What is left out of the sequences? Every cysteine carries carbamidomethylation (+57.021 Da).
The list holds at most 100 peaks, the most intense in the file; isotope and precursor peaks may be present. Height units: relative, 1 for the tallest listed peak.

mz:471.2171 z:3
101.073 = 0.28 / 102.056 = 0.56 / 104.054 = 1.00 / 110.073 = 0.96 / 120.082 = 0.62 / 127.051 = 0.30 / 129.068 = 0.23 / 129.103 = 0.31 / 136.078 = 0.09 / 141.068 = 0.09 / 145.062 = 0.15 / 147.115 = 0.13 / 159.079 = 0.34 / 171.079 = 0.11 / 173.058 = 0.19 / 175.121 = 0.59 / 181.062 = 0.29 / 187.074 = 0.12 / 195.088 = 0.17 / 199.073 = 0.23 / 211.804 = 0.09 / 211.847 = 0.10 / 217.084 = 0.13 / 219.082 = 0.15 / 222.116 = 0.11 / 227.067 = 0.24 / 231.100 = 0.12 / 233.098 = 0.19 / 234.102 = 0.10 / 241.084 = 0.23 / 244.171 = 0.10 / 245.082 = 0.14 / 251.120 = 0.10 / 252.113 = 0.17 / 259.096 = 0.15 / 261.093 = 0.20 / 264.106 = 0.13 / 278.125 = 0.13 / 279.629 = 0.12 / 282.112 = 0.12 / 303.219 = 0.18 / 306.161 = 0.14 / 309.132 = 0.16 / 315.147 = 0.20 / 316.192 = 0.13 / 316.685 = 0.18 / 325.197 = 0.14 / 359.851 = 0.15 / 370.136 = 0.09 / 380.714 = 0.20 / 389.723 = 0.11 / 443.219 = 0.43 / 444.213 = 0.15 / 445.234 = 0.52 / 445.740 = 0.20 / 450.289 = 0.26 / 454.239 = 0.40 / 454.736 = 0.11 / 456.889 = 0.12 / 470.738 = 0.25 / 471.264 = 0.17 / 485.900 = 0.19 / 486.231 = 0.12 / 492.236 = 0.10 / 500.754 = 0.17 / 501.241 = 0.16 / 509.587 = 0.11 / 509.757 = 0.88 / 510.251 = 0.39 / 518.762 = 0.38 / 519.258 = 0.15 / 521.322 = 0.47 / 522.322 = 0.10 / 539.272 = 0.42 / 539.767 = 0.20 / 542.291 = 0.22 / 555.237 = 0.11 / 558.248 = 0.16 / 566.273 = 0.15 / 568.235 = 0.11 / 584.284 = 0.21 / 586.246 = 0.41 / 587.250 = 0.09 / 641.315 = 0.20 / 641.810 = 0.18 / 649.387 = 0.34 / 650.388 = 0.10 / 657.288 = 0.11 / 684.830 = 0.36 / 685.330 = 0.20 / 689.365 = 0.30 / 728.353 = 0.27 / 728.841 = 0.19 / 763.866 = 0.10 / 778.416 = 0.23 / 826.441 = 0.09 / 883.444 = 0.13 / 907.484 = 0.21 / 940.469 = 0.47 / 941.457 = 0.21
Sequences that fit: {"EDMEEEQAFKR": "99%"}
Formula: C58H90N16O23S
Calculated monoisotopic mass: 1410.6085 Da
Precursor mass error: +14.8 ppm
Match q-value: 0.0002
Protein match: Heterogeneous nuclear ribonucleoprotein K (HNRNPK, P61978)
Neutral mass: 1410.629 Da
Matched peaks: 175.121 -> y(1), 303.219 -> y(2), 450.289 -> y(3), 521.322 -> y(4), 649.387 -> y(5), 325.197 -> y(5)^2, 389.723 -> y(6)^2, 907.484 -> y(7), 454.239 -> y(7)^2, 518.762 -> y(8)^2, 584.284 -> y(9)^2, 245.082 -> b(2), 316.685 -> y(5)-NH3^2, 380.714 -> y(6)-H2O^2, 445.234 -> y(7)-H2O^2, 509.757 -> y(8)-H2O^2, 510.251 -> y(8)-NH3^2, 227.067 -> b(2)-H2O, 102.056 -> a(1), 217.084 -> a(2), 101.073 -> immonium Q, 104.054 -> immonium M, 120.082 -> immonium F, 445.740 -> y(7)-H2O^2 iso1, 454.736 -> y(7)^2 iso1, 522.322 -> y(4) iso1, 650.388 -> y(5) iso1

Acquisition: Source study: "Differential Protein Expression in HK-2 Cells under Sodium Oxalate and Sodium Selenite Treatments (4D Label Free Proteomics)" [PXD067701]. The sample material stems from Homo sapiens. Human proximal tubular HK-2 cells were exposed to sodium oxalate (with sodium selenite also studied) to investigate oxalate-induced injury and ferroptosis by label-free proteomics. These runs hold untreated HK-2 cells and sodium oxalate-treated cells, three replicates each. Recorded for this sample: strain: HK-2; material: cells. Proteins were digested with trypsin. The fragmentation method was HCD, and the measurements were made on Q Exactive.